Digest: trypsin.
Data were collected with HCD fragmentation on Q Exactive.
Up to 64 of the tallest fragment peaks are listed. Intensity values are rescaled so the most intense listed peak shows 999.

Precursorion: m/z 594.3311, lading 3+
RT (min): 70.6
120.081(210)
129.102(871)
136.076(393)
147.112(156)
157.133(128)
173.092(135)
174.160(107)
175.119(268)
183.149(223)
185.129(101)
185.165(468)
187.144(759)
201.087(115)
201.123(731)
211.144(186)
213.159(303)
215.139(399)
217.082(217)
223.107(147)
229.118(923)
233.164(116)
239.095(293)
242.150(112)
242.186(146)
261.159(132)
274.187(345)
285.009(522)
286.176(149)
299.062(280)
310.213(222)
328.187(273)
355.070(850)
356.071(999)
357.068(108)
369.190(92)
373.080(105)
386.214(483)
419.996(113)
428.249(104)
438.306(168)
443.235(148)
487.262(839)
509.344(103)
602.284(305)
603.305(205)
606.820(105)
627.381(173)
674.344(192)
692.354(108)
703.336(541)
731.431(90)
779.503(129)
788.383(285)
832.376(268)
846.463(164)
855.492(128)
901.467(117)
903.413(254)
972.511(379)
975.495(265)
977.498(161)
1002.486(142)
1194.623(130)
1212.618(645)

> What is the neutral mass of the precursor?
The calculation (m/z − 1.00728) × 3 returns 1779.971 Da.

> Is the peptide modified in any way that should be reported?
No reportable modification.

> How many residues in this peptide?
16 amino acid residues.

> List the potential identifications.
1. VEVIKPLVAETDTPNR (prob. 99%)

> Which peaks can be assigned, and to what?
175.119 [y1] | 201.123 [a2] | 229.118 [b2] | 310.213 [internal PLV] | 328.187 [b3] | 369.190 [y3-17] | 386.214 [y3] | 438.306 [internal VIKP] | 487.262 [y4] | 602.284 [y5] | 606.820 [y11^2] | 703.336 [y6] | 779.503 [b7] | 832.376 [y7] | 903.413 [y8] | 1002.486 [y9] | 1212.618 [y11]
Probably mixed in: TIALNGVEDVR, 2+, precursor 593.82. Ions: 215.139 [b2] | 274.187 [y2] | 286.176 [b3] | 674.344 [y6] | 901.467 [y8] | 972.511 [y9]